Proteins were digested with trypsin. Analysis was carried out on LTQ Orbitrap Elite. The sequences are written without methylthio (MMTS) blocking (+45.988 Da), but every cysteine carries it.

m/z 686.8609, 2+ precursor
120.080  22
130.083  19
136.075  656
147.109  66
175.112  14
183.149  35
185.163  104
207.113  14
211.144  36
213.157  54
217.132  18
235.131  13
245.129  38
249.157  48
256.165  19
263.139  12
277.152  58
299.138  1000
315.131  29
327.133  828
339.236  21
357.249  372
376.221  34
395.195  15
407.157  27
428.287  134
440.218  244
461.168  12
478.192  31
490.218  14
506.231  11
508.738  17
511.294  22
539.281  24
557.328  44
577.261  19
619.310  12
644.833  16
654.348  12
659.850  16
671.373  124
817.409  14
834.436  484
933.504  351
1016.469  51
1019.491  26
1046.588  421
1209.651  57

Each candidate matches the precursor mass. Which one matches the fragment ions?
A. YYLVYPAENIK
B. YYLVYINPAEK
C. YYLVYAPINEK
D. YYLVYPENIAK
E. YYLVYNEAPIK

E fits best.

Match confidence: 99%
Fragment annotation:
immonium Y 136.075
int. PI-28 183.149
int. PI 211.144
int. YL-28 249.157
int. VY 263.139
int. YL 277.152
a(2) 299.138
int. NEA 315.131
b(2) 327.133
y(3)-18 339.236
y(3) 357.249
int. YLV 376.221
int. YNE 407.157
y(4) 428.287
b(3) 440.218
int. YNEA 478.192
a(4) 511.294
b(4) 539.281
y(5) 557.328
y(6)-17 654.348
y(6) 671.373
y(7)-17 817.409
y(7) 834.436
y(8) 933.504
b(8) 1016.469
y(9) 1046.588
y(10) 1209.651